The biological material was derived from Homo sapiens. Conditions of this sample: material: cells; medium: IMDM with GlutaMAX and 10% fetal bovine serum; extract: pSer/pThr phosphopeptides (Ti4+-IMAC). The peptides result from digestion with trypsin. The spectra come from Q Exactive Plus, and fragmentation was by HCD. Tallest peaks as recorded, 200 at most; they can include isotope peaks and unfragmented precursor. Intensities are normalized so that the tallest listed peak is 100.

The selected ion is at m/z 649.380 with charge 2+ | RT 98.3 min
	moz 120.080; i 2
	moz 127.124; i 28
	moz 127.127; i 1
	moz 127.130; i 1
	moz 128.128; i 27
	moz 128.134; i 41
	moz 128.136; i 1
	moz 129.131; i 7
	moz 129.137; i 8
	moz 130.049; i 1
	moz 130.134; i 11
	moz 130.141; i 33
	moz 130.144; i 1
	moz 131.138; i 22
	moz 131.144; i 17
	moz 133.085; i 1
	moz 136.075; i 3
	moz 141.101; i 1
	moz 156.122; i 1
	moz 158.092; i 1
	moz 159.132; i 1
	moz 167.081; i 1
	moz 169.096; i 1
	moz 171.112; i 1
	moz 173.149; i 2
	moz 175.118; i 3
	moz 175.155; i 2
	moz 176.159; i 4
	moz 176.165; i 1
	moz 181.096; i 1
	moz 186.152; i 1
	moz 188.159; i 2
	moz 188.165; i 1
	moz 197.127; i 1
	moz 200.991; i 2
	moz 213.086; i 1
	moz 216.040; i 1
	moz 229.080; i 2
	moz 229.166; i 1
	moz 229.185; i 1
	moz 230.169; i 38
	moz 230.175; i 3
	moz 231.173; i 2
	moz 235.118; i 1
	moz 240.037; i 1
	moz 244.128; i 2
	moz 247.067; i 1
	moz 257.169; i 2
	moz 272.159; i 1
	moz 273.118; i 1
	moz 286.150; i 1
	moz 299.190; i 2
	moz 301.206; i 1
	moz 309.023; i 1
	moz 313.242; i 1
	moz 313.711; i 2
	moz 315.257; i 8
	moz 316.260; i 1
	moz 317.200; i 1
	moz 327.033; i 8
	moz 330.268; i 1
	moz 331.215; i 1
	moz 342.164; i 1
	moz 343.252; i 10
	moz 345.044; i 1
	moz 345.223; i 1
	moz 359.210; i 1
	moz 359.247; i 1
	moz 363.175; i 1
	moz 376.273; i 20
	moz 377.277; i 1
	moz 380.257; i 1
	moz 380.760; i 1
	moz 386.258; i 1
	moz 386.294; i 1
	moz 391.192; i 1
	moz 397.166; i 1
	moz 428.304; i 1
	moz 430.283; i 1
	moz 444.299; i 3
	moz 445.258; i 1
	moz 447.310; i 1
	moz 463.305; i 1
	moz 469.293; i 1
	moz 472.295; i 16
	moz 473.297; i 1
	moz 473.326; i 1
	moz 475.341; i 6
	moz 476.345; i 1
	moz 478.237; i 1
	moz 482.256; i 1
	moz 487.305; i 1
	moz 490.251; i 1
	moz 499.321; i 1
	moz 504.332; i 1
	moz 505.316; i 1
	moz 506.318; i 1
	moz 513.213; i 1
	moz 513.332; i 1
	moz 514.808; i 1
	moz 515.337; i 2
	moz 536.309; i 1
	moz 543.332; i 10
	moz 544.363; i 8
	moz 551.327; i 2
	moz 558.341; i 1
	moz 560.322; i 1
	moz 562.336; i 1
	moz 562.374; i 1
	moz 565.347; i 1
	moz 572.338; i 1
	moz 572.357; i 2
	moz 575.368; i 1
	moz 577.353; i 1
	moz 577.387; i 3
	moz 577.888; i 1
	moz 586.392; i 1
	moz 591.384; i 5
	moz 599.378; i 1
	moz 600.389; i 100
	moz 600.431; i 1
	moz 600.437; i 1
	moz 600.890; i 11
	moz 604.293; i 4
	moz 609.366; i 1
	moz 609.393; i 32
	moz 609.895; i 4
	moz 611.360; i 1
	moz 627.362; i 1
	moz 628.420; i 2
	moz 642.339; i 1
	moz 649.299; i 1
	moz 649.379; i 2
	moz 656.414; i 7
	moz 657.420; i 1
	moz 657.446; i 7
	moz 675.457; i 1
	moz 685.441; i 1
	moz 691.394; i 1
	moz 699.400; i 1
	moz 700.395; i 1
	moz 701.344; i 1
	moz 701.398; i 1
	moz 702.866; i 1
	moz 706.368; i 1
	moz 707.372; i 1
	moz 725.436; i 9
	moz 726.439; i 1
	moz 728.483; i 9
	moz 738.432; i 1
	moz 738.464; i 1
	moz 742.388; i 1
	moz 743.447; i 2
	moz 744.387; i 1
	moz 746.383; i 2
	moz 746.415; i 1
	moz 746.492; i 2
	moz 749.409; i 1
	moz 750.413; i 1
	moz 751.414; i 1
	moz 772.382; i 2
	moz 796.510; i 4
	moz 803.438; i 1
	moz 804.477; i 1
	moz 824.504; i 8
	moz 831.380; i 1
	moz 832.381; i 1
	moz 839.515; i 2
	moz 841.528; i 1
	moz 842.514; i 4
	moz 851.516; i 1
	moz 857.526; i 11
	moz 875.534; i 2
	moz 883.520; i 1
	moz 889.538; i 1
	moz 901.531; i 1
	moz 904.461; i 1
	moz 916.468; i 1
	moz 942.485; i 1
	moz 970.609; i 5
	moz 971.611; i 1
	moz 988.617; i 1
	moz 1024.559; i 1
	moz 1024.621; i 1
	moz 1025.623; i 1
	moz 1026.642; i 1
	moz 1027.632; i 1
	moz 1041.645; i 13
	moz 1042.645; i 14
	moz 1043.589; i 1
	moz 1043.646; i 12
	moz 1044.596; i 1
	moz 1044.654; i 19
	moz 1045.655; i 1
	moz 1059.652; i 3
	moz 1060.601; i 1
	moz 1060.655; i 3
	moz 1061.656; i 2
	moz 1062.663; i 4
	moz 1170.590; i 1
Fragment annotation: 376.273 y1 | 475.341 y2 | 642.339 y3 | 343.252 b1 | 472.295 b2 | 543.332 b3 | 656.414 b4 | 359.247 y1-NH3 | 544.363 y3-H3PO4 | 657.446 y4-H3PO4 | 728.483 y5-H3PO4 | 857.526 y6-H3PO4 | 725.436 b5-H3PO4 | 824.504 b6-H3PO4 | 904.461 b6-H2O | 315.257 a1 | 444.299 a2 | 515.337 a3 | 628.420 a4 | 600.389 parent-H3PO4++ | 649.379 parent++ | 230.169 intact tag | 127.124 tag reporter | 127.127 tag reporter | 127.130 tag reporter | 128.128 tag reporter | 128.134 tag reporter | 128.136 tag reporter | 129.131 tag reporter | 129.137 tag reporter | 130.134 tag reporter | 130.141 tag reporter | 130.144 tag reporter | 131.138 tag reporter | 131.144 tag reporter | 231.173 intact tag isotope | 316.260 a1 isotope | 377.277 y1 isotope | 473.297 b2 isotope | 476.345 y2 isotope | 600.890 parent-H3PO4++ isotope | 657.420 b4 isotope | 726.439 b5-H3PO4 isotope
Proposed peptide: (tmt)-LEALS(ph)VK(tmt)
ID confidence: firm
Chemical formula: C50[13C]8H103N10[15N]2O18P
Matched intensity: 64%